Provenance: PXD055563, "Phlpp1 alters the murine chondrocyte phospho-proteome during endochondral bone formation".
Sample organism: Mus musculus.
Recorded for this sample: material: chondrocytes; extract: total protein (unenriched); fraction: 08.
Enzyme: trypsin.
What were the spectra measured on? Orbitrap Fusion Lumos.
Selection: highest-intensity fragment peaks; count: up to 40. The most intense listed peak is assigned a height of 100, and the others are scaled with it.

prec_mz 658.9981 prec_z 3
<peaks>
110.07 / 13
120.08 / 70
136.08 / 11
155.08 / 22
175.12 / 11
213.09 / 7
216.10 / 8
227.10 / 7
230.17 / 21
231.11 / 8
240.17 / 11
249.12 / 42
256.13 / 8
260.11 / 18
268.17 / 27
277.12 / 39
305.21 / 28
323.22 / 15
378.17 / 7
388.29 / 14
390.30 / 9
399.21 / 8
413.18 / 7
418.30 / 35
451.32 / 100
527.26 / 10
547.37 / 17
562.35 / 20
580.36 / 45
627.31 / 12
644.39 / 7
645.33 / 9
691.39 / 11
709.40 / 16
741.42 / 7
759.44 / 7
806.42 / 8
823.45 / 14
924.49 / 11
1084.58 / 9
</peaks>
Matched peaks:
120.08 imm. F
155.08 int. PG
216.10 int. TN
249.12 a2
256.13 int. TPG
260.11 int. MQ
268.17 int. PGI
277.12 b2
305.21 tag ion
378.17 b3
399.21 int. PGIM
451.32 y1
527.26 int. PGIMQ
562.35 y2-H2O
580.36 y2
627.31 b6-H2O
645.33 b6
691.39 y3-H2O
709.40 y3
806.42 y4-NH3
823.45 y4
924.49 y5
Interpretation: FETPGIMQFTNEEK[+304.2071] (confidence 99%)
Elemental formula: C82[13C]7H136N18[15N]2O28S
Monoisotopic mass: 1973.9729 Da
Precursor error: -0.2 ppm
Explained intensity: 71%
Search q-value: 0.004
From protein: 2-oxoglutarate dehydrogenase complex component E1 (Ogdh, Q60597)
Residues: 238-251
Taxon: Mus musculus
Observed mass: 1973.972 Da